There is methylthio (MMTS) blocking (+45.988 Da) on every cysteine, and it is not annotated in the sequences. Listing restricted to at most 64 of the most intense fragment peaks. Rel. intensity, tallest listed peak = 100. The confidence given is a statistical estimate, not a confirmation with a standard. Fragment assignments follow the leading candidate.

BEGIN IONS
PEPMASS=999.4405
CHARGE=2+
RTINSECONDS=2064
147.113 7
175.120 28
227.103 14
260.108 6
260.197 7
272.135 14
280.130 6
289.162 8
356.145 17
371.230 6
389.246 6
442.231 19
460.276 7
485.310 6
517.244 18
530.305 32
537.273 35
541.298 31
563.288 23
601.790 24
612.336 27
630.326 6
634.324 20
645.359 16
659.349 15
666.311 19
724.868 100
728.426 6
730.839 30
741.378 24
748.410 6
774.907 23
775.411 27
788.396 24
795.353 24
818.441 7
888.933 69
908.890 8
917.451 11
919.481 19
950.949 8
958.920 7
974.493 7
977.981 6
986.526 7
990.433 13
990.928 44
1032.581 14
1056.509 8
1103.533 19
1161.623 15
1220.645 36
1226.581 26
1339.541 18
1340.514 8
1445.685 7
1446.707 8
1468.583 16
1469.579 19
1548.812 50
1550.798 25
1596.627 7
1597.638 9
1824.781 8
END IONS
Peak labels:
y1 175.12
y2-NH3 272.14
b3 280.13
y2 289.16
internal-PEE 356.15
y4 530.31
y8++ 537.27
y9++ 601.79
y5 659.35
y10++ 666.31
y11++ 730.84
y6 788.40
y12++ 795.35
precursor-H2O++ 990.43
precursor-NH3++ 990.93
y8-NH3 1056.51
b11 1339.54
b12 1468.58
b12 isotope 1469.58
b13 1596.63
b13 isotope 1597.64
Top candidate: [Gln->pyro-Glu]-QAPEEEEEREEEQLNR, probability 0.99
PTMs: cyclisation to pyroglutamate on the N-terminus
Formula: C80H124N24O36
Calculated monoisotopic mass: 1996.8610 Da
Explained intensity: 35%
Bond coverage: 12 of 15
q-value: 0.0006
Protein's organism: Mus musculus
Neutral mass: 1996.866 Da
Residues the ladder does not order: Q1-P3, R9-E10

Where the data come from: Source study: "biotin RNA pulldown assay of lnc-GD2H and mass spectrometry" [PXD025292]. This one is from Mus musculus. Sample details: strain: C2C12; material: myoblast cell protein extract; treatment: biotinylated lnc-GD2H RNA pulldown; extract: streptavidin RNA pulldown, excised gel band. The proteins had been digested by trypsin. For these measurements the instrument was Q Exactive.